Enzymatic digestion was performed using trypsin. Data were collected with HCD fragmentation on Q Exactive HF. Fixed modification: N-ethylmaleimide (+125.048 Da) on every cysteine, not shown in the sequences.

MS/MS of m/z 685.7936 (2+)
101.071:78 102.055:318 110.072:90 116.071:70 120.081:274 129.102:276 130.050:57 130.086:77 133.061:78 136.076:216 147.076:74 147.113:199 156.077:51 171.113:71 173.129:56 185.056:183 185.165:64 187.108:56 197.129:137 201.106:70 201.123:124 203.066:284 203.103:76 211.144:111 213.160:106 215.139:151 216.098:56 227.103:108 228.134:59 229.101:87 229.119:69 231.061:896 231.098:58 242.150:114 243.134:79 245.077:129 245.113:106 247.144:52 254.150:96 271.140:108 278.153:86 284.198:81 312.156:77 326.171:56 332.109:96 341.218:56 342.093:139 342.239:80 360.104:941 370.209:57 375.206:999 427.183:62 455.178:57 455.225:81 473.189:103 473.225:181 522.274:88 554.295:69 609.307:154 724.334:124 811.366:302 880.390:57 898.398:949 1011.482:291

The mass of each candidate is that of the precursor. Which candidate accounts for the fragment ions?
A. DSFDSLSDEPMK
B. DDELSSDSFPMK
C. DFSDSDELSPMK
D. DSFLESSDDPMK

Choice B (DDELSSDSFPMK). Count of matched b and y ions: 4 for A, 12 for B, 3 for C and 4 for D.

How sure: confident
Peaks accounted for: imm E 102.055, imm F 120.081, y1-H2O 129.102, y1-NH3 130.086, y1 147.113, int LS-CO 173.129, int PM-CO 201.106, int LS 201.123, a2 203.066, int EL-CO 215.139, int PM 229.101, b2 231.061, int EL 243.134, int DE 245.077, y2 278.153, a3 332.109, b3-H2O 342.093, b3 360.104, y3 375.206, b4-H2O 455.178, b4 473.189, y4 522.274, y5 609.307, y6 724.334, y7 811.366, y8-H2O 880.390, y8 898.398, y9 1011.482